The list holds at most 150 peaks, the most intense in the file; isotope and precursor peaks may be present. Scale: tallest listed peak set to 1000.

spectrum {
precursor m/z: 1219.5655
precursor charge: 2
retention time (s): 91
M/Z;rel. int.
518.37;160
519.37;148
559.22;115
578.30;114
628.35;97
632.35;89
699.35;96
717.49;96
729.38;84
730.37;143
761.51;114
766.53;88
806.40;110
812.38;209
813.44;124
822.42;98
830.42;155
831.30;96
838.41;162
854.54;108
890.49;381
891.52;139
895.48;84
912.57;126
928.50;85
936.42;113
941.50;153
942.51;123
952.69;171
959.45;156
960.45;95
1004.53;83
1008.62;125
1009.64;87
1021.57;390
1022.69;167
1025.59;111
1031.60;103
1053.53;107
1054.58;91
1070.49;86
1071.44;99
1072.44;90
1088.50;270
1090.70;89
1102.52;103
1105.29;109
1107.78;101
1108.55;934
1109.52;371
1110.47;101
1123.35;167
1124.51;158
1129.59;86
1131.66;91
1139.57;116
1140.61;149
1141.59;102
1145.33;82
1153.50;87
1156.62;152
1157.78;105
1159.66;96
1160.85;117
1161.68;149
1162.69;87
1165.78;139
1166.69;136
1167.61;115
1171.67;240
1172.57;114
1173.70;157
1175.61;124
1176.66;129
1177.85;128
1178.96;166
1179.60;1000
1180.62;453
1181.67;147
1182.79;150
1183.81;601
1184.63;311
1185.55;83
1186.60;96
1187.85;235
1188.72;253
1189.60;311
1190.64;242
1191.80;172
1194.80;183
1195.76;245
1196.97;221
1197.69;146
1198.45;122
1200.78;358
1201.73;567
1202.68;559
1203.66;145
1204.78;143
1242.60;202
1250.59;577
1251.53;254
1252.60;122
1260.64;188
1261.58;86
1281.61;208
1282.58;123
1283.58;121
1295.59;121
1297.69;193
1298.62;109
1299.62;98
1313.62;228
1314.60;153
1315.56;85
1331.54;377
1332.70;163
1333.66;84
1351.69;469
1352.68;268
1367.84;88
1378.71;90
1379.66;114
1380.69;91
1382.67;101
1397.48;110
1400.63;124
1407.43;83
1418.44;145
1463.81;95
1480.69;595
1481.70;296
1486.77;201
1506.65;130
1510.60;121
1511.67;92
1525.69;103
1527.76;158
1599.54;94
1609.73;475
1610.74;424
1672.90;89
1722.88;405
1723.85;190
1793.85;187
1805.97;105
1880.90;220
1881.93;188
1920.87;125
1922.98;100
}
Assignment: TEQQAASLEETAASMEELTATVK [highly likely, 90%]
Mods: none; Bond coverage: 13 of 22; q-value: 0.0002; Order not fixed by the main ion series: T1-A5, A6-S7, T19-K23
Ion assignments: y5 519.37, y6 632.35, y7 761.51, y8 890.49, y9 1021.57, y10 1108.55, y11 1179.60, y12 1250.59, y13 1351.69, y14 1480.69, y15 1609.73, y16 1722.88, y18 1880.90, y9-NH3 1004.53, b7-NH3 699.35, b8-NH3 812.38, b10-NH3 1070.49, b12-NH3 1242.60, b13-NH3 1313.62, b14-NH3 1400.63, b8-NH3 M+1 813.44, y8 M+1 891.52, y9 M+1 1022.69, y10 M+1 1109.52, y11 M+1 1180.62, y12 M+1 1251.53, b13-NH3 M+1 1314.60, y13 M+1 1352.68, y14 M+1 1481.70, y15 M+1 1610.74, y16 M+1 1723.85, y18 M+1 1881.93

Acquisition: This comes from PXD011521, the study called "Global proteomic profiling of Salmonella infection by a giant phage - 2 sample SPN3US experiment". Digestion of the proteins employed trypsin. Note that the instrument was LTQ Orbitrap Velos. Fragment m/z values are accurate only to about 0.5.